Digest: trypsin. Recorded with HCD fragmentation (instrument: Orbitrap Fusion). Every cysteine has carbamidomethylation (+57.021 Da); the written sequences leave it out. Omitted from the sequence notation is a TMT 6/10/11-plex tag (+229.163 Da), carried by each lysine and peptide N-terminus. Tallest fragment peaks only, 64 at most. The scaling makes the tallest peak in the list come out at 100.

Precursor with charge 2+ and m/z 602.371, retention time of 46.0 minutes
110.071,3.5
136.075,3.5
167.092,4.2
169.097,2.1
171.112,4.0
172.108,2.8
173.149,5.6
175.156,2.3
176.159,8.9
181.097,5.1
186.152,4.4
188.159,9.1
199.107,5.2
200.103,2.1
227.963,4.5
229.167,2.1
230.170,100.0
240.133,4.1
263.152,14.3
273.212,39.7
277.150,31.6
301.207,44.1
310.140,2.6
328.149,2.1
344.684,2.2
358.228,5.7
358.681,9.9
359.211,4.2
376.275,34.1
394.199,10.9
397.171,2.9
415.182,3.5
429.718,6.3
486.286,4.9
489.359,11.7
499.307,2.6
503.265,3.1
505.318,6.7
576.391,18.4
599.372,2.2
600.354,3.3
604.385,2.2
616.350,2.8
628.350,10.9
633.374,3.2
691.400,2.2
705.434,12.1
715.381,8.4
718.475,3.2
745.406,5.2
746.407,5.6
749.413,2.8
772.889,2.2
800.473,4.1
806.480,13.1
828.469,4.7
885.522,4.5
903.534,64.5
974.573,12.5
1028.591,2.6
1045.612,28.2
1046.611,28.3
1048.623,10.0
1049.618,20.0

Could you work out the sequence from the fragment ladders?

The 2+ precursor at m/z 602.371 corresponds to a neutral mass of 1202.727 Da.

y series, C-terminal residue first, counted from water plus a proton (19.018):
y1 376.275: +357.257 = K(+229.16)
y2 489.359: +113.084 = L/I
y3 576.391: +87.032 = S
y4 705.434: +129.043 = E
y5 806.480: +101.046 = T
y6 903.534: +97.054 = P
Interval from the last y ion to the full peptide (MH+): 300.20 = A with the terminal +229.16

Reading the b ions from the N-terminus, with a proton (1.007) as the start:
b1 301.207: +300.200 = A with the terminal +229.16
b3 499.307: +198.100 = maybe P + T; order not shown
b4 628.350: +129.043 = E
b5 715.381: +87.031 = S
b6 828.469: +113.088 = L/I
Interval from the last b ion to the full peptide (MH+ less H2O): 357.26 = K(+229.16)

Record: peptide APTESLK, matched; mass 1202.728 Da, calculated. The masses do not tell L from I, so that choice is not read from the ladders.

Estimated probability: 0.99
What each peak is:
* 376.275 = y1+
* 489.359 = y2+
* 576.391 = y3+
* 705.434 = y4+
* 806.480 = y5+
* 903.534 = y6+
* 301.207 = b1+
* 499.307 = b3+
* 628.350 = b4+
* 715.381 = b5+
* 828.469 = b6+
* 885.522 = y6-H2O+
* 273.212 = a1+
* 600.354 = a4+
* 800.473 = a6+
* 310.140 = internal PTE-H2O
* 328.149 = internal PTE
* 415.182 = internal PTES
* 230.170 = cleaved tag